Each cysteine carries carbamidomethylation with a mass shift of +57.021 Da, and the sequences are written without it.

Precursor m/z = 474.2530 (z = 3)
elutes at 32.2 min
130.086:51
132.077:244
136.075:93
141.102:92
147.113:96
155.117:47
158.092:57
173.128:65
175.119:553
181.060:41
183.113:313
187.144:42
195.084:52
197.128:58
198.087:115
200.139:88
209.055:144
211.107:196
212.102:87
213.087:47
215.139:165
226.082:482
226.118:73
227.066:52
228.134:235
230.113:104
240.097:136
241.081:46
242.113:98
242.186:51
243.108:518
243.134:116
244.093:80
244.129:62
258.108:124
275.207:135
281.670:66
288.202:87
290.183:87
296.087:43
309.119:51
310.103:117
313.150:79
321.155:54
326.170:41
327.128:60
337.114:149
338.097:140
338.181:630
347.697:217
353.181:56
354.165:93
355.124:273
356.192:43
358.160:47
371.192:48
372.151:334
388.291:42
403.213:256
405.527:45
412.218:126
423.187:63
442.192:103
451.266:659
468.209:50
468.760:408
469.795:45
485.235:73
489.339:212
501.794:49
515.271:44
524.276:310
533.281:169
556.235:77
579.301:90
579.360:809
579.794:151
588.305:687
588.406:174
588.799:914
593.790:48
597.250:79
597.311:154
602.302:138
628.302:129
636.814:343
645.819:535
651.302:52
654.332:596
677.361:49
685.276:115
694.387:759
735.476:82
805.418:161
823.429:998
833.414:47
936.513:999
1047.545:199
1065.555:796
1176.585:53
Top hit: INQELEDKLYR (confidence 99%)
Modified residues: none
Mass error: +1.0 ppm
From protein: Brain-enriched guanylate kinase-associated protein (Begain, Q68EF6)
Organism: Mus musculus
Measured neutral mass: 1419.737 Da
Order taken from the database: none
Interpreted peaks: 175.119 (y1), 338.181 (y2), 451.266 (y3), 579.360 (y4), 290.183 (y4++), 694.387 (y5), 347.697 (y5++), 823.429 (y6), 412.218 (y6++), 936.513 (y7), 468.760 (y7++), 1065.555 (y8), 533.281 (y8++), 597.311 (y9++), 654.332 (y10++), 228.134 (b2), 356.192 (b3), 485.235 (b4), 158.092 (y1-NH3), 321.155 (y2-NH3), 281.670 (y4-NH3++), 677.361 (y5-NH3), 805.418 (y6-H2O), 403.213 (y6-H2O++), 1047.545 (y8-H2O), 524.276 (y8-H2O++), 1176.585 (y9-NH3), 588.305 (y9-H2O++), 588.799 (y9-NH3++), 645.819 (y10-NH3++), 211.107 (b2-NH3), 468.209 (b4-NH3), 200.139 (a2), 215.139 (EL-CO internal), 230.113 (QE-CO internal), 240.097 (QE-H2O internal), 242.186 (KL internal), 243.108 (NQ internal), 243.134 (EL internal), 244.129 (DK internal), 258.108 (QE internal), 353.181 (QEL-H2O internal), 358.160 (LED internal), 371.192 (QEL internal), 372.151 (NQE internal), 136.075 (imm. Y)

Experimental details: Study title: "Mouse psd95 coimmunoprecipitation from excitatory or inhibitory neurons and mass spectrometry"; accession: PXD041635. Sample: Mus musculus. GFP nanobody immunoisolation; DTT reduction, IAA alkylation, TCA/acetone precipitation, trypsin/LysC digestion, HLB desalting; 20% of peptides analysed by nano-LC-MS/MS on a Q Exactive Plus with an 85 min gradient. Experimental condition: genotype: PSD95-GFP knock-in, Cre in CaMKII excitatory neurons; neuron type: excitatory; extract: GFP nanobody pull-down of PSD95 complexes. enzyme=trypsin. Ion dissociation was performed by HCD.